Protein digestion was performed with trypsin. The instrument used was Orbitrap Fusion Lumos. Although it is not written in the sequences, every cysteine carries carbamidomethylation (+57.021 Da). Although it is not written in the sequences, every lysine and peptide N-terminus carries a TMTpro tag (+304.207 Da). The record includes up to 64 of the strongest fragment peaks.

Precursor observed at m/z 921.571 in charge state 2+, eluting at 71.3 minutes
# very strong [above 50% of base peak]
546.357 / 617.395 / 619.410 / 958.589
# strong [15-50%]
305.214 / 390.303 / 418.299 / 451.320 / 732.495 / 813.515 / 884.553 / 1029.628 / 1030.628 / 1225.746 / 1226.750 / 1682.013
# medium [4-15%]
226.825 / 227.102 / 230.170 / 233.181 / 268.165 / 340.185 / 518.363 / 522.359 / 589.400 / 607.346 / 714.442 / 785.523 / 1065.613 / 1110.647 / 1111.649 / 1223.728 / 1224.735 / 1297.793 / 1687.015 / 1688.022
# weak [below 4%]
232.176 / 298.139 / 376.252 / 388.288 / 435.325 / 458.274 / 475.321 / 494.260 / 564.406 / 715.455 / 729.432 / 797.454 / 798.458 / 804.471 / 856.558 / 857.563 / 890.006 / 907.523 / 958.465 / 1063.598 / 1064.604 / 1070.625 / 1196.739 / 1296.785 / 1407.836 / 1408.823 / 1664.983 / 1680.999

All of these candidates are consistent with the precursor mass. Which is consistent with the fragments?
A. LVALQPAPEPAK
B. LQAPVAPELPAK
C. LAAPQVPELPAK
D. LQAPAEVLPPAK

Final answer: B, LQAPVAPELPAK. Looking at matched b and y ions, we get 5 for A, 16 for B, 9 for C and 10 for D.

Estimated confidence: secure
Identified fragments: 227.102: internal PE, 268.165: internal APV, 298.139: internal APE, 305.214: cleaved tag, 340.185: internal PEL, 390.303: a1, 418.299: b1, 451.320: y1, 494.260: internal PVAPE, 518.363: a2, 522.359: y2, 546.357: b2, 589.400: a3, 607.346: internal PVAPEL, 617.395: b3, 619.410: y3, 714.442: b4, 732.495: y4, 785.523: a5, 813.515: b5, 856.558: a6, 884.553: b6, 958.589: y6, 1029.628: y7, 1030.628: y7 M+1, 1110.647: b8, 1223.728: b9, 1225.746: y9, 1226.750: y9 M+1, 1296.785: y10